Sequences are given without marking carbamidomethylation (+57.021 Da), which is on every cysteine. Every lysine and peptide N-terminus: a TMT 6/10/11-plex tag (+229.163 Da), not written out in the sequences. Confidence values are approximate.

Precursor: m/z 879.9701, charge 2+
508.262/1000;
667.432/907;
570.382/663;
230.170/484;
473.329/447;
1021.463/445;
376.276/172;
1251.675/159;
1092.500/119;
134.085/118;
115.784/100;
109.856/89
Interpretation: YDPSEAEAPPPK (confidence 99%)
Calculated monoisotopic mass: 1757.9242 Da
Matched intensity: 93%
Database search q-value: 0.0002
From protein: Mitogen-activated protein kinase 8 (MAPK8, P45983)
Location: 325-336
Order taken from the database: Y1-D2, P3-E7
Annotation:
508.262/1000 = b(2);
667.432/907 = y(4);
570.382/663 = y(3);
230.170/484 = cleaved tag;
473.329/447 = y(2);
1021.463/445 = b(7);
376.276/172 = y(1);
1251.675/159 = y(10);
1092.500/119 = b(8);
134.085/118 = unassigned;
115.784/100 = unassigned;
109.856/89 = unassigned

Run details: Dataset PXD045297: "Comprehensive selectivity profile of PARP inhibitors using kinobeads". The biological source of the sample is Homo sapiens. Conditions of this sample: material: lysate mix of HEK293, K-562, HepG2 cells and placenta; method: kinobeads pull-down, TMT labelled. The digest was prepared with trypsin.